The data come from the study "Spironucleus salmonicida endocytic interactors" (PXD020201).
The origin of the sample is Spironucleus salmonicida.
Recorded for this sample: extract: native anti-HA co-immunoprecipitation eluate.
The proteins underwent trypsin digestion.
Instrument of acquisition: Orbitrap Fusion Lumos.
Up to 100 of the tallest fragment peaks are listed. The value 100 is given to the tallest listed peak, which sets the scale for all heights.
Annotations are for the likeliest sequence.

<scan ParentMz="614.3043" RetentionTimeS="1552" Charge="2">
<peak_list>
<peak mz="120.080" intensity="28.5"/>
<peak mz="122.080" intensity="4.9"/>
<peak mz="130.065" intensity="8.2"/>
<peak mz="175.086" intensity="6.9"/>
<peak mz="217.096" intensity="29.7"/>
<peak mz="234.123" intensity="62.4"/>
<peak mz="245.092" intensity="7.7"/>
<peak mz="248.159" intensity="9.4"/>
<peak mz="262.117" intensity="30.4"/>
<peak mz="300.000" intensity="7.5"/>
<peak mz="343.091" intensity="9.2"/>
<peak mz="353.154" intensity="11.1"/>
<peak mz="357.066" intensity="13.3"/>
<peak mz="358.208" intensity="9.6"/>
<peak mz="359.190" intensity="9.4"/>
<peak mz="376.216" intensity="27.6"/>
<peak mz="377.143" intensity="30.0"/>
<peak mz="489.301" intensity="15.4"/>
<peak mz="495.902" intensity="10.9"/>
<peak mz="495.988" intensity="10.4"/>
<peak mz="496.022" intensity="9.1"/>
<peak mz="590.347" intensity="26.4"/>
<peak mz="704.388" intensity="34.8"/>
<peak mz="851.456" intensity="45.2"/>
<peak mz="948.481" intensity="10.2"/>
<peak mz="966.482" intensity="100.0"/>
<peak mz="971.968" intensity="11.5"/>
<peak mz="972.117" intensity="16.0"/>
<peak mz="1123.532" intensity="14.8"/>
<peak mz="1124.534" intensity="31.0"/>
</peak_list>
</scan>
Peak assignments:
248.159 y2
376.216 y3
489.301 y4
590.347 y5
704.388 y6
851.456 y7
966.482 y8
262.117 b2
377.143 b3
358.208 y3-H2O
359.190 y3-NH3
948.481 y8-H2O
245.092 b2-NH3
234.123 a2
120.080 Imm-F
Potential peptides:
#1 NFDFNTLQTK - 99%
Formula: C55H82N14O18; Precursor error: +0.7 ppm; Share of listed intensity explained: 70%; Bonds covered: 7 of 9; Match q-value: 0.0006; Protein: Uncharacterized protein (SS50377_17785, V6LP23); Position in protein: 36-45; Protein's organism: Spironucleus salmonicida; Residues the ladder does not order: N1-F2, T9-K10